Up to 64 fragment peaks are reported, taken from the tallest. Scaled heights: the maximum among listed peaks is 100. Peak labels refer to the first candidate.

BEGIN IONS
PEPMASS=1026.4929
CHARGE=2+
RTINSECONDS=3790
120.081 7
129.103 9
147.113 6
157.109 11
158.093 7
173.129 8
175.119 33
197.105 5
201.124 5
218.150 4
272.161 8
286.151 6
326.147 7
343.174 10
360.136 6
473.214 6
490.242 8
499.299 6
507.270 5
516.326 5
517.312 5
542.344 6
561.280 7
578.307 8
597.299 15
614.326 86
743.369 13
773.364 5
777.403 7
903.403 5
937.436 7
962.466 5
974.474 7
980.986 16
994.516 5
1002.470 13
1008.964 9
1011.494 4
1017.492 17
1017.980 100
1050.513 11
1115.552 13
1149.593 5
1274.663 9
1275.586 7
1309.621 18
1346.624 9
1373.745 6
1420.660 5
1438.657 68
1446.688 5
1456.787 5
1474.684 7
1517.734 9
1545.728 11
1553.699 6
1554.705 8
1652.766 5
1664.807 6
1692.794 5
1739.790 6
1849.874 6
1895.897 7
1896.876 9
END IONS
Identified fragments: 175.119 y1, 507.270 y4, 578.307 y5, 777.403 y7, 937.436 y8, 1050.513 y9, 1149.593 y10, 1309.621 y11, 1438.657 y12, 1553.699 y13, 1652.766 y14, 1739.790 y15, 1895.897 y17, 499.299 b5, 614.326 b6, 743.369 b7, 903.403 b8, 1002.470 b9, 1115.552 b10, 1275.586 b11, 1346.624 b12, 1474.684 b13, 1545.728 b14, 773.364 b14^2, 1692.794 b15, 157.109 y1-H2O, 158.093 y1-NH3, 286.151 y2-NH3, 343.174 y3-NH3, 490.242 y4-NH3, 561.280 y5-NH3, 1420.660 y12-H2O, 197.105 b2-NH3, 597.299 b6-NH3, 974.474 a9, 1446.688 a13, 1517.734 a14, 1017.492 parent-H2O^2, 1017.980 parent-NH3^2, 360.136 C(+57.02)AQ internal, 120.081 imm F, 1554.705 y13+i
Suggested sequence: RGVSVDEC(+57.02)VLC(+57.02)AQAFGQR (99%)
Modified residues: carbamidomethylation on C8 and carbamidomethylation on C11
Monoisotopic mass: 2050.9677 Da
Error: +1.7 ppm
Matched intensity: 80%
Organism: Homo sapiens
Neutral mass: 2050.971 Da

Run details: The sample originates from Homo sapiens. Experimental condition: clinical group: histologically normal; time: fetal; material: liver; extract: basic reversed-phase peptide fractionation; method: basic reversed-phase fractionation, LTQ Orbitrap Elite; fraction: 08. The peptide ions were fragmented by HCD.